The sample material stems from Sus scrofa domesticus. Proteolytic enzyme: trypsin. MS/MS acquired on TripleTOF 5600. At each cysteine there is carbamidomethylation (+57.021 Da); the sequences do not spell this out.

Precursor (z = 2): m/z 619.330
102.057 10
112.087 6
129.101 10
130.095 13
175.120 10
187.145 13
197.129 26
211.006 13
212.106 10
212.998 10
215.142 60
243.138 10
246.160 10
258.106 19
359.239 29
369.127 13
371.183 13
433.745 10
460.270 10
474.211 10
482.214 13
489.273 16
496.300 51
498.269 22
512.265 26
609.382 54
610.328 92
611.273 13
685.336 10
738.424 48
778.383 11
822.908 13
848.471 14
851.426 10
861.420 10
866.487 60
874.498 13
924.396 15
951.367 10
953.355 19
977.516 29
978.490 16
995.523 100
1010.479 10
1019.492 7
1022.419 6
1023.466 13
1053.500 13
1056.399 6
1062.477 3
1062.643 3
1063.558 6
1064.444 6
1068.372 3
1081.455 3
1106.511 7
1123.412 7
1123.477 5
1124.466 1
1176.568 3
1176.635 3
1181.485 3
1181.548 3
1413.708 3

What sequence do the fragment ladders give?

The 2+ precursor at m/z 619.330 corresponds to a neutral mass of 1236.645 Da.

With water plus a proton (19.018) as the starting point, the y ladder from the C-terminus reads:
y1 175.120: +156.102 = R
y2 246.160: +71.040 = A
y3 359.239: +113.079 = L/I
y4 496.300: +137.061 = H
y5 609.382: +113.082 = L/I
y6 738.424: +129.042 = E
y7 866.487: +128.063 = Q
y8 995.523: +129.036 = E
Gap from the last y ion to MH+: 242.13 = a gap that may be E + L/I, or K + N (this step gives no order)

Stepping through the b ions from the N-terminus, beginning from a proton (1.007):
b2 243.138: +242.131 = a gap that may be E + L/I, or K + N (this step gives no order)
b 1063.558: +820.420 = a gap (residues unknown)
The gap from the last b ion to the whole peptide (MH+, less water) is 156.08, which corresponds to R

These steps get as far as {242.131}EQELHLAR, leaving the gaps open. Mass does not tell L from I, so L stands for either.

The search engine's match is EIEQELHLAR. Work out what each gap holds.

242.131: EI, 242.127 by calculation
Peptide mass: 1236.646 Da (calculated).

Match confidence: 0.99
Marked peaks:
995.523 y8
610.328 prec-18^2
866.487 y7
215.142 a2
609.382 y5
496.300 y4
738.424 y6
359.239 y3
977.516 y8-18
498.269 y8^2
978.490 y8-17
848.471 y7-18
611.273 b5-18
102.057 a1
175.120 y1
243.138 b2
246.160 y2
433.745 y7^2
861.420 b7-18
112.087 immonium R-17
1063.558 b9